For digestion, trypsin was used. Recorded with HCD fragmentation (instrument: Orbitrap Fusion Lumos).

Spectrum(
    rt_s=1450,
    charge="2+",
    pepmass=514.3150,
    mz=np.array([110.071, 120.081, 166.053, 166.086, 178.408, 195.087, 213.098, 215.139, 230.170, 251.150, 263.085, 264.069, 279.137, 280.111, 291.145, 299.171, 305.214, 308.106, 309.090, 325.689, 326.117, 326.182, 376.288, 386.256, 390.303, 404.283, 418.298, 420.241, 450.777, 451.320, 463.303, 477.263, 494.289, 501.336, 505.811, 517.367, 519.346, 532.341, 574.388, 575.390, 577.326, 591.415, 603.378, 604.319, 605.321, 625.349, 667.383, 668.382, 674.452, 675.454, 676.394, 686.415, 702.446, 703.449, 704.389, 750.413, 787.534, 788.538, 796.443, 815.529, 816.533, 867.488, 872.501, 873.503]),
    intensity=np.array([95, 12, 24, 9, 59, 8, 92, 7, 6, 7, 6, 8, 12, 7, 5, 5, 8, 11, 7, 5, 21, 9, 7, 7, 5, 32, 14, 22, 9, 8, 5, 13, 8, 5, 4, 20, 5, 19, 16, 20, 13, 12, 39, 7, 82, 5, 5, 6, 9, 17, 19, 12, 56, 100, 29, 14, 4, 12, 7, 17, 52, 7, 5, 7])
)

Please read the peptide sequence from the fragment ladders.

The precursor, m/z 514.3150 with charge state 2+, has neutral mass 1026.615 Da.

Starting from a proton (1.007), the b series reads from the N-terminus:
b1 404.283: +403.276 = V with the terminal +304.21
b2 517.367: +113.084 = L/I
b3 574.388: +57.021 = G
b4 702.446: +128.058 = Q
b5 815.529: +113.083 = L/I
Delta mass, final b ion to full peptide (MH+ minus water): 194.08 = perhaps G + H (order unknown)

The steps fix [TMTpro]-VLGQL[gap 194.08], where a mass stands for residues that they leave open. I and L are not distinguished.

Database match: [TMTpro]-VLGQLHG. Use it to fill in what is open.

HG accounts for the 194.08 gap (calc. 194.080).
Whole peptide: calculated 1026.615 Da, measured 1026.615.

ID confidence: 95%
Marked peaks: 213.10 = y_2 +HG; 326.18 = y_3 +L; 404.28 = b_1 +[TMTpro]-V; 517.37 = b_2 +L; 574.39 = b_3 +G; 702.45 = b_4 +Q; 815.53 = b_5 +L; 195.09 = y_2-H2O; 376.29 = a_1; 674.45 = a_4; 787.53 = a_5; 299.17 = internal LGQ; 110.07 = H immonium; 305.21 = cleaved tag